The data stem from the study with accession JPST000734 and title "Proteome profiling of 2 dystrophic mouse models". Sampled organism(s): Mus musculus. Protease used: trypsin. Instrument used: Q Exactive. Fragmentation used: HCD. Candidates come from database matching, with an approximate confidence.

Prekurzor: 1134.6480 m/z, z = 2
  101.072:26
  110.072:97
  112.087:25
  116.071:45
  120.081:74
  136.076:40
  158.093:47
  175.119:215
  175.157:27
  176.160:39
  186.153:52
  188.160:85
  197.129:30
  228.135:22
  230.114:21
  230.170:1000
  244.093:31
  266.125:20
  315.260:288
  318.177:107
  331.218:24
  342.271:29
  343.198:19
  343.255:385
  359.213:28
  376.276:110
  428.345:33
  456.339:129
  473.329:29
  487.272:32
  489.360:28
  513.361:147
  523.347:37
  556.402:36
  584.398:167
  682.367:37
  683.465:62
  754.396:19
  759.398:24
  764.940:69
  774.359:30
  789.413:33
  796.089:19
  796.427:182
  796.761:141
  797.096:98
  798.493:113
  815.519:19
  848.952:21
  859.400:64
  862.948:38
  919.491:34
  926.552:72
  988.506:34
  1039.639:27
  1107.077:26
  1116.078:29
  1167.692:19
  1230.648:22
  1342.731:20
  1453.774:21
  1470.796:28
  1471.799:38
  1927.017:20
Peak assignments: {"175.119": "y1+ +R", "318.177": "y2+ +E[+14.0157]", "759.398": "y6+", "988.506": "y8+ +TQ", "1342.731": "y11+ +IQL", "1470.796": "y12+ +Q", "343.255": "b1+ +[+229.1629]-I", "456.339": "b2+ +I", "513.361": "b3+ +G", "584.398": "b4+ +A", "683.465": "b5+ +V", "798.493": "b6+ +D", "926.552": "b7+ +Q", "1039.639": "b8+ +I", "1167.692": "b9+ +Q", "158.093": "y1-NH3+", "1453.774": "y12-NH3+", "315.260": "a1+", "428.345": "a2+", "556.402": "a4+", "228.135": "int GAV", "343.198": "int QLT", "101.072": "imm Q", "112.087": "imm R-NH3", "230.170": "tag ion", "1471.799": "y12+ iso1"}
Ranked matches:
#1 [+229.1629]-IIGAVDQIQLTQAQLEE[+14.0157]R (high, 85%)
#2 none of these (very low, 15%)
Chemical formula: C96[13C]4H171N26[15N]O32
Error: +5.6 ppm
Bond coverage: 13 of 17
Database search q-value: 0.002
Source protein: Caveolae-associated protein 1 (Cavin1, O54724)
Protein's organism: Mus musculus